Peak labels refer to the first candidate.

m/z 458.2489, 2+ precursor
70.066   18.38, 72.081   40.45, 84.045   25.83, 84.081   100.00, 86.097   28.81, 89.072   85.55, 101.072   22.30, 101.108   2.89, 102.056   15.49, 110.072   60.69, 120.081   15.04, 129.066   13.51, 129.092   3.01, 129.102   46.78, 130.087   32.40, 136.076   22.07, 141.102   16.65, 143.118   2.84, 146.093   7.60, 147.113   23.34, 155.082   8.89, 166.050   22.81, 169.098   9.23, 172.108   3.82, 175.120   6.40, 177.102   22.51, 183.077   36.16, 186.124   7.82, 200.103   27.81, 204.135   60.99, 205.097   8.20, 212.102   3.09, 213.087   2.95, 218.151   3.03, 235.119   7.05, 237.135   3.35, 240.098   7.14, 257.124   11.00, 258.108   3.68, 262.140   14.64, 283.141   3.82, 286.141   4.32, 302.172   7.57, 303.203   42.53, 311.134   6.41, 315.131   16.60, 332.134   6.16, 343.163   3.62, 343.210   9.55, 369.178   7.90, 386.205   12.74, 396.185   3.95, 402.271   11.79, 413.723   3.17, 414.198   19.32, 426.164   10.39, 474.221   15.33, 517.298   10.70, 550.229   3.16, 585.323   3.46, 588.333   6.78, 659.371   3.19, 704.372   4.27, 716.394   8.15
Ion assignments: none
Peptide candidates: no peptide assigned

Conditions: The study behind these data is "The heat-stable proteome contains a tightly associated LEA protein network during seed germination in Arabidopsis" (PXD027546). Species of origin: Arabidopsis thaliana. Sample details: strain: Col-0; genotype: wild type; extract: heat-stable protein fraction. Protease used: trypsin. MS/MS on Q Exactive HF, fragmentation by HCD.